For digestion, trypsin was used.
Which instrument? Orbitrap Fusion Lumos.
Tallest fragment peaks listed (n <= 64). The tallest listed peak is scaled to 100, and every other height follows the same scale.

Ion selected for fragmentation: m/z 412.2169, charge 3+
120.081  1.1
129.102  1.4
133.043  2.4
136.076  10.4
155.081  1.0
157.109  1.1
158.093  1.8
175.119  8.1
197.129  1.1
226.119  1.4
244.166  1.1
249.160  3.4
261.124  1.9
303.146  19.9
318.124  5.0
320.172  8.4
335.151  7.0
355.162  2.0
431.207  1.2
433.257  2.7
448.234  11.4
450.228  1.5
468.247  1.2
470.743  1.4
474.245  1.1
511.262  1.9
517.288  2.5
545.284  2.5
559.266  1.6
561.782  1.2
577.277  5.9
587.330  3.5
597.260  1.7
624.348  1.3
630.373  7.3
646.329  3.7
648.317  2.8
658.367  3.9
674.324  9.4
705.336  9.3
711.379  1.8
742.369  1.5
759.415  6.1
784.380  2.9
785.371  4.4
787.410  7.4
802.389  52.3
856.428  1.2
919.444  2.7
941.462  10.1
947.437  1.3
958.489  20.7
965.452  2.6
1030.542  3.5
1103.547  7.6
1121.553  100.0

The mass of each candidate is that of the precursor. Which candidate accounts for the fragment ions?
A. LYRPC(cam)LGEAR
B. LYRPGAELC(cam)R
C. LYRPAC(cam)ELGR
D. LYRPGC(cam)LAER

Candidate B, LYRPGAELC(cam)R. How many b and y ions match? 6 for A, 13 for B, 6 for C and 8 for D.

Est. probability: 0.99
Fragment matches: imm C(cam) at 133.043 | imm Y at 136.076 | internal-PG at 155.081 | y1-H2O at 157.109 | y1-NH3 at 158.093 | y1 at 175.119 | internal-PGA at 226.119 | a2 at 249.160 | y2-NH3 at 318.124 | internal-YR at 320.172 | y2 at 335.151 | internal-PGAE at 355.162 | y3-NH3 at 431.207 | b3 at 433.257 | y3 at 448.234 | internal-PGAEL at 468.247 | y8-H2O^2 at 470.743 | internal-YRPG at 474.245 | y4-H2O at 559.266 | y4 at 577.277 | b5 at 587.330 | a6 at 630.373 | y5 at 648.317 | b6 at 658.367 | y6 at 705.336 | a7 at 759.415 | y7-H2O at 784.380 | b7 at 787.410 | y7 at 802.389 | y8-NH3 at 941.462 | y8 at 958.489 | y9-H2O at 1103.547 | y9 at 1121.553